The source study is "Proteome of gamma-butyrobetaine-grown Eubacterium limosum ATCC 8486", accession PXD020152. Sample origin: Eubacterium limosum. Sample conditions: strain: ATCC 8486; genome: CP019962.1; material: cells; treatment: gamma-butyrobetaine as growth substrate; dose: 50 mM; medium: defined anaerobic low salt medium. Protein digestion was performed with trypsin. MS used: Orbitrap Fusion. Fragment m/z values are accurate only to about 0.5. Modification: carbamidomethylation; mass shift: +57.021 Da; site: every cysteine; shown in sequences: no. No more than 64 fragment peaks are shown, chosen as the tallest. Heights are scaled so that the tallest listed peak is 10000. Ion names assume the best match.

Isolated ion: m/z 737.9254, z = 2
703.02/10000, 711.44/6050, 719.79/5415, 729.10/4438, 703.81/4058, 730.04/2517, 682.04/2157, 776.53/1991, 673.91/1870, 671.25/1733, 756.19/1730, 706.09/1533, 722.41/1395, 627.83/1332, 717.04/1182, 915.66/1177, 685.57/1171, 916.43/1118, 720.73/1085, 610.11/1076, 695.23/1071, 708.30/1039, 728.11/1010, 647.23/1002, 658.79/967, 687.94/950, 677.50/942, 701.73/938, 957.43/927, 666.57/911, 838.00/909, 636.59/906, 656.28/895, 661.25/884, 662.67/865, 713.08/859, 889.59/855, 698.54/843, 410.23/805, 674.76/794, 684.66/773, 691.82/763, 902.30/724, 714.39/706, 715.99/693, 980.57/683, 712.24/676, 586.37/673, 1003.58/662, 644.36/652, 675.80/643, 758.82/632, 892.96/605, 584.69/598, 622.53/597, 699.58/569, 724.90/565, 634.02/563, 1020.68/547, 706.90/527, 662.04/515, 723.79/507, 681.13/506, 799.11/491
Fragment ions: 776.53 (y7) | 889.59 (y8) | 673.91 (y12 2+) | 586.37 (b5) | 915.66 (b8) | 729.10 (precursor-H2O 2+)
What it could be: {"KALCLITDSGLKR": 0.90}
PTMs: only the fixed ones
Calculated mass: 1473.8337 Da
Mass error: +1.7 ppm
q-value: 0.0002
Order not shown by the fragments: A2-L5, T7-D8, S9-R13